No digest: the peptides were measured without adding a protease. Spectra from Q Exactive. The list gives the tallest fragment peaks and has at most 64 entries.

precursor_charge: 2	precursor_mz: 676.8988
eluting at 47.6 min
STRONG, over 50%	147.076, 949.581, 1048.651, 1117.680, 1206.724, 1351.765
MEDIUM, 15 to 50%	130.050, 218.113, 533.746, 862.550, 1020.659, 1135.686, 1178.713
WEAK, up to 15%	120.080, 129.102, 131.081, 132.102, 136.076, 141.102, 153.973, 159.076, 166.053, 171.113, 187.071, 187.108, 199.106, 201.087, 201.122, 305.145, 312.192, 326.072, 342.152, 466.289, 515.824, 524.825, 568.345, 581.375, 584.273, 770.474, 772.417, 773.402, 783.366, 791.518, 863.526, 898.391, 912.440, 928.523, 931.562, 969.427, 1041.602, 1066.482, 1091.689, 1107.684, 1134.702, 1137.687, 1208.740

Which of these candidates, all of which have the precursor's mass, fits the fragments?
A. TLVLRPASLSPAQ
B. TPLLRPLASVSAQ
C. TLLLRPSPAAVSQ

TPLLRPLASVSAQ, listed as B.

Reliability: 99%
Ions assigned: b11-H2O+ 1117.680 | y1+ 147.076 | b12+ 1206.724 | b10+ 1048.651 | b9+ 949.581 | b11+ 1135.686 | a10+ 1020.659 | y2+ 218.113 | y1-NH3+ 130.050 | b8+ 862.550 | b5+ 581.375 | a11+ 1107.684 | y9+ 928.523 | b10-H2O++ 515.824 | y3+ 305.145 | y10+ 1041.602 | b9-H2O++ 466.289 | b9-H2O+ 931.562 | b11++ 568.345 | a2+ 171.113 | y2-NH3+ 201.087 | b3+ 312.192 | y8+ 772.417 | b10++ 524.825 | b7+ 791.518 | b2+ 199.106 | int AS 159.076 | int SV 187.108 | int AS-CO 131.081